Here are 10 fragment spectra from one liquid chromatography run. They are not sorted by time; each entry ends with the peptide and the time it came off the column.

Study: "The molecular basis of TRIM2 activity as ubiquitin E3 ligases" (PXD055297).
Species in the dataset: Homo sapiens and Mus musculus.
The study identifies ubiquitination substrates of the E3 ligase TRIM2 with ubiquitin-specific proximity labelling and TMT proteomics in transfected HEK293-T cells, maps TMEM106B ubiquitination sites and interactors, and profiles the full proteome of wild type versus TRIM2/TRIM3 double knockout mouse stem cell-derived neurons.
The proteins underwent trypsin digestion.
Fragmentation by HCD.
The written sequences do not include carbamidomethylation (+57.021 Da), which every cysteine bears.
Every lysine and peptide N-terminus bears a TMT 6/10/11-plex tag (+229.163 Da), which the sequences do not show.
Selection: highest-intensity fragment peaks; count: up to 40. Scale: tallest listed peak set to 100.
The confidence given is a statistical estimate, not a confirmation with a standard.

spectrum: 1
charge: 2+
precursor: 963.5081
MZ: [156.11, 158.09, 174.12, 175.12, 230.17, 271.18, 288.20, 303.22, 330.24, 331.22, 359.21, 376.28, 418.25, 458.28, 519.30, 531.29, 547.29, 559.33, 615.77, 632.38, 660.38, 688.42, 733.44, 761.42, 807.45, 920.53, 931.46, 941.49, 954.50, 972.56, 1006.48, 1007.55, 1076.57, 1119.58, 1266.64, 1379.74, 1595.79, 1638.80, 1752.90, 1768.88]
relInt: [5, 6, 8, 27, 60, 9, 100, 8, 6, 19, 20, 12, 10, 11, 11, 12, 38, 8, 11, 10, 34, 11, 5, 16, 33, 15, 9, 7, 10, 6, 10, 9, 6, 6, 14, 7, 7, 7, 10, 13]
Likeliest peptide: TSEIFLSSTAEGADLR
Assignment confidence: high
Fragment matches:
  158.09 y1-NH3
  175.12 y1
  230.17 tag ion
  271.18 y2-NH3
  288.20 y2
  303.22 a1
  331.22 b1
  418.25 b2
  519.30 a3
  531.29 y5
  547.29 b3
  632.38 a4
  660.38 b4
  807.45 b5
  920.53 b6
  954.50 prec-H2O^2+
  1006.48 y10
  1266.64 y12
  1595.79 y15
  1638.80 b14
Recorded at 66.6 min

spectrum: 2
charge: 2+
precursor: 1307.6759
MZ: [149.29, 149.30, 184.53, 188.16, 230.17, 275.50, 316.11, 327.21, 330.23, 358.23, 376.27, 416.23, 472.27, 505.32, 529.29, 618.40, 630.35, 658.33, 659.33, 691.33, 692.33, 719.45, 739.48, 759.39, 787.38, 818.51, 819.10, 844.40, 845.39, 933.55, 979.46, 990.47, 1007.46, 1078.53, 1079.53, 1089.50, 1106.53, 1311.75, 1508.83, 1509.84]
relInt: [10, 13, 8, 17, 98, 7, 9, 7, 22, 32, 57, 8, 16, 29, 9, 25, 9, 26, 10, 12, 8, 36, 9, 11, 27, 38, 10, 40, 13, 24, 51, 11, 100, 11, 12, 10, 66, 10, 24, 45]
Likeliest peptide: QNGEEGYVPTTYIDVTLEK
Assignment confidence: fairly high
Fragment matches:
  230.17 tag ion
  316.11 int(GEE)
  330.23 a1
  358.23 b1
  376.27 y1
  472.27 b2
  505.32 y2
  529.29 b3
  618.40 y3
  658.33 b4
  691.33 int(PTTYID)
  719.45 y4
  787.38 b5
  818.51 y5
  844.40 b6
  933.55 y6
  979.46 a7
  1007.46 b7
  1089.50 b8-NH3
  1106.53 b8
  1508.83 y11
Recorded at 83.0 min

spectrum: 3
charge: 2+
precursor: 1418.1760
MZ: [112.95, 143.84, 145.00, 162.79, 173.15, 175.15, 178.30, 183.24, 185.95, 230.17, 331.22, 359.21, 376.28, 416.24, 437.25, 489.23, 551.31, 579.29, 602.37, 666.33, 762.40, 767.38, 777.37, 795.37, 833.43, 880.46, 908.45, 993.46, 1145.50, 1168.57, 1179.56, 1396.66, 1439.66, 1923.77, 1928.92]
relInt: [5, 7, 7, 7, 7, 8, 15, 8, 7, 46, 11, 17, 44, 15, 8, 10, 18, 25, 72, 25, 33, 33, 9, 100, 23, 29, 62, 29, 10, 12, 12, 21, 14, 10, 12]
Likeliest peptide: EGYSELPYLDMESVCACPEK
Assignment confidence: fairly high
Fragment matches:
  230.17 tag ion
  331.22 a1
  359.21 b1
  376.28 y1
  416.24 b2
  551.31 a3
  579.29 b3
  602.37 y3
  666.33 b4
  762.40 y4
  767.38 a5
  777.37 b5-H2O
  795.37 b5
  833.43 y5
  880.46 a6
  908.45 b6
  993.46 y6
  1168.57 b8
  1179.56 y8
  1396.66 b10
  1439.66 y10
Recorded at 84.3 min

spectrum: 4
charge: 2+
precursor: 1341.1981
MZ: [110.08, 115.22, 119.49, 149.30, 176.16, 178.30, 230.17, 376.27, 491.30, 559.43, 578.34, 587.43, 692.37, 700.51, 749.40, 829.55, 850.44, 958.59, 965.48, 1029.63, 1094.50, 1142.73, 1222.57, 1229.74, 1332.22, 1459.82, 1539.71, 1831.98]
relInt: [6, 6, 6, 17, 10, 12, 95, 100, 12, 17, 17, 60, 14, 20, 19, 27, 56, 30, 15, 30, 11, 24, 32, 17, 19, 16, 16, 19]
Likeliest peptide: KLEEALSTEGAEDTGNSDK
Assignment confidence: fairly high
Fragment matches:
  230.17 tag ion
  376.27 y1
  491.30 y2
  559.43 a1
  578.34 y3
  587.43 b1
  692.37 y4
  700.51 b2
  749.40 y5
  829.55 b3
  850.44 y6
  958.59 b4
  965.48 y7
  1029.63 b5
  1094.50 y8
  1142.73 b6
  1222.57 y10
  1229.74 b7
  1332.22 prec-H2O^2+
  1459.82 b9
  1539.71 y13
  1831.98 b13
Recorded at 52.8 min

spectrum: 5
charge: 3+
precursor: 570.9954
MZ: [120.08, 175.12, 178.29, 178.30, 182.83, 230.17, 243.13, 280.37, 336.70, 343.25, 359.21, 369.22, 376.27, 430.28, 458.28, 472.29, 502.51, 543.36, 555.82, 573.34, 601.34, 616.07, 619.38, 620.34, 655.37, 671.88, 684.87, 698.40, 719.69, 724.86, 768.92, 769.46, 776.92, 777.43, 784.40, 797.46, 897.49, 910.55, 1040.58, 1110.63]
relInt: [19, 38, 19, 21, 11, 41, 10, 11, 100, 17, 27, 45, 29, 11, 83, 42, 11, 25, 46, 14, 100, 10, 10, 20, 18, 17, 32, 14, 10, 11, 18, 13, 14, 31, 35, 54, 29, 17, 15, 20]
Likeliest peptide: LEEPVLEFRPPR
Assignment confidence: high
Fragment matches:
  120.08 Imm-F
  175.12 y1
  230.17 tag ion
  243.13 int(LE)
  336.70 y5^2+
  343.25 b1
  369.22 y3
  472.29 b2
  555.82 y9^2+
  573.34 a3
  601.34 b3
  620.34 y10^2+
  655.37 y5-NH3
  671.88 b9^2+
  684.87 y11^2+
  698.40 b4
  769.46 a5
  784.40 y6-NH3
  797.46 b5
  897.49 y7-NH3
  910.55 b6
  1110.63 y9
Recorded at 68.1 min

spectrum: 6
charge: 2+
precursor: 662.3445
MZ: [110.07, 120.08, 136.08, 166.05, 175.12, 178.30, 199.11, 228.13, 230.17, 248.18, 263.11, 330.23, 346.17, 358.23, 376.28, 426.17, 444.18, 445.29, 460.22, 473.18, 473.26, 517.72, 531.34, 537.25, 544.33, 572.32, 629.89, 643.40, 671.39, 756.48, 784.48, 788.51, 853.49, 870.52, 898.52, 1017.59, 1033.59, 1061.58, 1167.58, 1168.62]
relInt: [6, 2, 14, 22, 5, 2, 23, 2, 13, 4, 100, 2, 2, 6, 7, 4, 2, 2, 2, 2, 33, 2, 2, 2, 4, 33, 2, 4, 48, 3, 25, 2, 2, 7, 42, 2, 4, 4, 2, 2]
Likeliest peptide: QDVVLNYPM[+15.9949]
Assignment confidence: high
Fragment matches:
  136.08 Imm-Y
  166.05 y1
  199.11 y2-CH4SO
  228.13 int(LN)
  230.17 tag ion
  263.11 y2
  330.23 a1
  358.23 b1
  426.17 y3
  473.26 b2
  544.33 a3
  572.32 b3
  643.40 a4
  671.39 b4
  756.48 a5
  784.48 b5
  870.52 a6
  898.52 b6
  1033.59 a7
  1061.58 b7
Recorded at 57.2 min

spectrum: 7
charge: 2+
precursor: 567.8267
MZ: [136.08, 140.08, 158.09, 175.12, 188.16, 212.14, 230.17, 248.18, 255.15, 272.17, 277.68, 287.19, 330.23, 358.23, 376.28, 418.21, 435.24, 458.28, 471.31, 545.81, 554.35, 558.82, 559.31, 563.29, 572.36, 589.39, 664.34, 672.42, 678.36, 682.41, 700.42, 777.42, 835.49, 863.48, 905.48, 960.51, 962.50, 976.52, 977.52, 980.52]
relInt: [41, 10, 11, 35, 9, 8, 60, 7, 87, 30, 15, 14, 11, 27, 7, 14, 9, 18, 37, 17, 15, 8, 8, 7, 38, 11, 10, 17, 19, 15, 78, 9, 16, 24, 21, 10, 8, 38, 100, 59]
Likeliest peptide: GALTQYPR
Assignment confidence: high
Fragment matches:
  136.08 Imm-Y
  158.09 y1-NH3
  175.12 y1
  230.17 tag ion
  255.15 y2-NH3
  272.17 y2
  287.19 b1
  330.23 a2
  358.23 b2
  418.21 y3-NH3
  435.24 y3
  471.31 b3
  554.35 b4-H2O
  558.82 prec-H2O^2+
  559.31 prec-NH3^2+
  563.29 y4
  572.36 b4
  664.34 y5
  672.42 a5
  682.41 b5-H2O
  700.42 b5
  777.42 y6
  835.49 a6
  863.48 b6
Recorded at 32.3 min

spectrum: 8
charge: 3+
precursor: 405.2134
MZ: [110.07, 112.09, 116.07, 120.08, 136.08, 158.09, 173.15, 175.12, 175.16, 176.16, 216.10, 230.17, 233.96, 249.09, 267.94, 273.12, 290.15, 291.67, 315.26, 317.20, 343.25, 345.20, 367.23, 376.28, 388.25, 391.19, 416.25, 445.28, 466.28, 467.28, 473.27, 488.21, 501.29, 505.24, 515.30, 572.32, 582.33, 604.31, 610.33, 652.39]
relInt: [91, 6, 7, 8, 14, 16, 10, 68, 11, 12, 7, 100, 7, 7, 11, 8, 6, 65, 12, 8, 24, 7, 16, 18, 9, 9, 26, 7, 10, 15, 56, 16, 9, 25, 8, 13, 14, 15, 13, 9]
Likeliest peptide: WGHVNTDR
Assignment confidence: high
Fragment matches:
  110.07 Imm-H
  112.09 Imm-R-NH3
  158.09 y1-NH3
  175.12 y1
  216.10 int(NT)
  230.17 tag ion
  273.12 y2-NH3
  290.15 y2
  388.25 a1
  391.19 y3
  416.25 b1
  445.28 a2
  473.27 b2
  488.21 y4-NH3
  505.24 y4
  582.33 a3
  604.31 y5
  610.33 b3
Recorded at 23.6 min

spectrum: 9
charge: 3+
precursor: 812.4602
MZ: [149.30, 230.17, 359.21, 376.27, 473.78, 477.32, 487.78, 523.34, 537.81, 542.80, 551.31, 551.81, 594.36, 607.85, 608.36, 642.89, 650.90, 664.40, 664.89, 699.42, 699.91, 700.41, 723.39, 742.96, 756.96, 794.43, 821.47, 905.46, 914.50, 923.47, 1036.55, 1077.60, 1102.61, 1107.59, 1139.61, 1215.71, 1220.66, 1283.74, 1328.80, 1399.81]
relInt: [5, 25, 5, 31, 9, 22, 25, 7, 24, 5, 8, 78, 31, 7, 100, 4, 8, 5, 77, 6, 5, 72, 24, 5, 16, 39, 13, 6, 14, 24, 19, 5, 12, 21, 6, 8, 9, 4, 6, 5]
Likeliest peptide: EKEEQILALEADMTK
Assignment confidence: high
Fragment matches:
  230.17 tag ion
  359.21 b1
  376.27 y1
  477.32 y2
  487.78 b4^2+
  542.80 b5-H2O^2+
  551.81 b5^2+
  608.36 y3
  664.89 b7^2+
  700.41 b8^2+
  723.39 y4
  756.96 b9^2+
  794.43 y5
  821.47 b10^2+
  905.46 y6-H2O
  914.50 b12^2+
  923.47 y6
  1036.55 y7
  1102.61 b5
  1107.59 y8
  1220.66 y9
  1328.80 b7
  1399.81 b8
Recorded at 80.6 min

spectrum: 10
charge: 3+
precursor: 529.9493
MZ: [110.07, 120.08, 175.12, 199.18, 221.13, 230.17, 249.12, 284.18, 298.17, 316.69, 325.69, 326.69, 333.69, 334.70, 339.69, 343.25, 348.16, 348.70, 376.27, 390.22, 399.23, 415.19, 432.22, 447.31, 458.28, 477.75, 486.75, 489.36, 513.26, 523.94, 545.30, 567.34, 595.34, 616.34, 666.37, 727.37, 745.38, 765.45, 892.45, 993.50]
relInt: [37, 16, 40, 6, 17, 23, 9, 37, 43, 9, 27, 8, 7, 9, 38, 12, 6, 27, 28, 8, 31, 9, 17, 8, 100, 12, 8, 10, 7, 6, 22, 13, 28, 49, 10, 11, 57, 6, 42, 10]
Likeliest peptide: LDHTFEALQER
Assignment confidence: high
Fragment matches:
  110.07 Imm-H
  120.08 Imm-F
  175.12 y1
  221.13 int(TF-CO)
  230.17 tag ion
  249.12 int(TF)
  298.17 b3^2+
  339.69 b4-H2O^2+
  343.25 b1
  348.16 int(FEA)
  348.70 b4^2+
  415.19 y3-NH3
  432.22 y3
  458.28 b2
  477.75 b6-H2O^2+
  486.75 b6^2+
  513.26 b7-H2O^2+
  523.94 prec-H2O^3+
  545.30 y4
  567.34 a3
  595.34 b3
  616.34 y5
  727.37 y6-H2O
  745.38 y6
  892.45 y7
  993.50 y8
Recorded at 56.4 min